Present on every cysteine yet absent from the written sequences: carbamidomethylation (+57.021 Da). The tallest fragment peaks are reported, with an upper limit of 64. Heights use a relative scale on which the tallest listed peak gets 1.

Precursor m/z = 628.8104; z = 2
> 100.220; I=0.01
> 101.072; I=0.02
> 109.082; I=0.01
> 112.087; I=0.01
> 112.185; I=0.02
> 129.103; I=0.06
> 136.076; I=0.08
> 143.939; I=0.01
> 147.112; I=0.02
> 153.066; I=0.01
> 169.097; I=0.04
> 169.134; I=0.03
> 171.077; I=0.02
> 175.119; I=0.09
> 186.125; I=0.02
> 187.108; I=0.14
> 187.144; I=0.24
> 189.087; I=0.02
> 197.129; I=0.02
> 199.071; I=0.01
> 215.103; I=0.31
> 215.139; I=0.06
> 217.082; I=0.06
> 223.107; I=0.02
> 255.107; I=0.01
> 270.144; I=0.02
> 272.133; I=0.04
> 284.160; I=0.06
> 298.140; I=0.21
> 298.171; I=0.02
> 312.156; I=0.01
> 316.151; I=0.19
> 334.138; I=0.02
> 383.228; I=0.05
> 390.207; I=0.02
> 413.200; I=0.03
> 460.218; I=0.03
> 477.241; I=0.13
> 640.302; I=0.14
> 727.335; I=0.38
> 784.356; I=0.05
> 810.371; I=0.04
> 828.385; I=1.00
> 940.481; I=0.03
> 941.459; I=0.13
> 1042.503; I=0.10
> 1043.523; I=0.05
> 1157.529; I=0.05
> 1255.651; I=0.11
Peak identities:
- imm(R-NH3), 112.087
- imm(Y), 136.076
- internal TS-H2O, 171.077
- y1, 175.119
- a2, 187.108
- internal TI-CO, 187.144
- internal TS, 189.087
- internal TI-H2O, 197.129
- internal DT-H2O, 199.071
- b2, 215.103
- internal TI, 215.139
- internal DT, 217.082
- y2-NH3, 272.133
- b3-H2O, 298.140
- b3, 316.151
- y3, 390.207
- y4-NH3, 460.218
- y4, 477.241
- y5, 640.302
- y6, 727.335
- y7-H2O, 810.371
- y7, 828.385
- y8, 941.459
- y9, 1042.503
- y10, 1157.529
Leading candidate: VDTITSYSTNR
Match probability: 99%
Theoretical neutral mass: 1255.6044 Da
Error: +1.4 ppm
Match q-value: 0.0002
Protein match: Serine protease (TPE_0763, S6A859)
Protein positions: 114-124

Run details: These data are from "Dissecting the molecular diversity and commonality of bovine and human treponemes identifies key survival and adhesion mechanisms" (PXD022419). Conditions of this sample: organism: Treponema pedis; material: cell pellet. Enzymatic digestion was performed using trypsin. The mass spectrometer was Q Exactive.